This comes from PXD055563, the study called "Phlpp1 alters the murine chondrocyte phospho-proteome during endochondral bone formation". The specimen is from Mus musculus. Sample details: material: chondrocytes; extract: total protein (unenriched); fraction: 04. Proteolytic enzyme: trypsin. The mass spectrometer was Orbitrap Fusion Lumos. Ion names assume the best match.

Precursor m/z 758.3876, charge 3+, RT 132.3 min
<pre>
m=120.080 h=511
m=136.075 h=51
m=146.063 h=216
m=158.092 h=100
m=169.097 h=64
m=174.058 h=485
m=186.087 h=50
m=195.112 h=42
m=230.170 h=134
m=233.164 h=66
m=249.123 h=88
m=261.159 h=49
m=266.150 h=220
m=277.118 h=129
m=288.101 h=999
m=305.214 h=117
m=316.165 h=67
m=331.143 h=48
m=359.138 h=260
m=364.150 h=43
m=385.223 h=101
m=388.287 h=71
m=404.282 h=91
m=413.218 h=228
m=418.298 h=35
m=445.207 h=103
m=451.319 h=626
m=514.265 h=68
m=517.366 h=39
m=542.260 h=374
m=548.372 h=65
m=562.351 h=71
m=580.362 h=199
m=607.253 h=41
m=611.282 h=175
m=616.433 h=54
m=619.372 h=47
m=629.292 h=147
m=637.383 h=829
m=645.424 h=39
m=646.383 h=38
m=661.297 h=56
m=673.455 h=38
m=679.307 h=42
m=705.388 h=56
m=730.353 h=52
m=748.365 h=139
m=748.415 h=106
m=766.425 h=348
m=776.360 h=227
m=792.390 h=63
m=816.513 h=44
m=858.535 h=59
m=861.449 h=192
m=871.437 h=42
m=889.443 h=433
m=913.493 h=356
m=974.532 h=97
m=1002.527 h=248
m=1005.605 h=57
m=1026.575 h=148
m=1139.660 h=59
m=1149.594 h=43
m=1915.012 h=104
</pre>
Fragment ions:
| m/z | ion |
|---|---|
| 451.319 | y1 |
| 580.362 | y2 |
| 637.383 | y3 |
| 766.425 | y4 |
| 913.493 | y5 |
| 1026.575 | y6 |
| 1139.660 | y7 |
| 1915.012 | y14 |
| 174.058 | b1 |
| 288.101 | b2 |
| 359.138 | b3 |
| 562.351 | y2-H2O |
| 619.372 | y3-H2O |
| 748.415 | y4-H2O |
| 607.253 | b6-NH3 |
| 146.063 | a1 |
| 331.143 | a3 |
| 158.092 | internal-NA-CO |
| 169.097 | internal-AP |
| 186.087 | internal-NA |
| 195.112 | internal-PP |
| 233.164 | internal-FL-CO |
| 249.123 | internal-FE-CO |
| 261.159 | internal-FL |
| 266.150 | internal-APP |
| 277.118 | internal-FE |
| 316.165 | internal-PAF |
| 364.150 | internal-FES |
| 413.218 | internal-PPAF |
| 445.207 | internal-PAFE |
| 542.260 | internal-PPAFE |
| 629.292 | internal-PPAFES |
| 679.307 | internal-PAFESF |
| 120.080 | immonium F |
| 305.214 | cleaved tag |
Proposed peptide: [+42.0106]-MNAPPAFESFLLFEGEK[+304.2071]
Match confidence: firm
Next best: none
Mods: acetylation on the N-terminus and a TMTpro tag on K17
Chemical formula: C100[13C]7H158N20[15N]2O30S
Share of listed intensity explained: 72%
Backbone bonds with an ion: 10 of 16
Source protein: DNA-directed RNA polymerase II subunit RPB11 (Polr2j, O08740)
Residues whose order the peaks leave open: P4-F10
Further peaks fit a co-eluting peptide: [+304.2071]-VLVGANFEEVAFDEK[+304.2071] [z=3] - b2 517.366, b3 616.433, b4 673.455, b6 858.535, b7 1005.605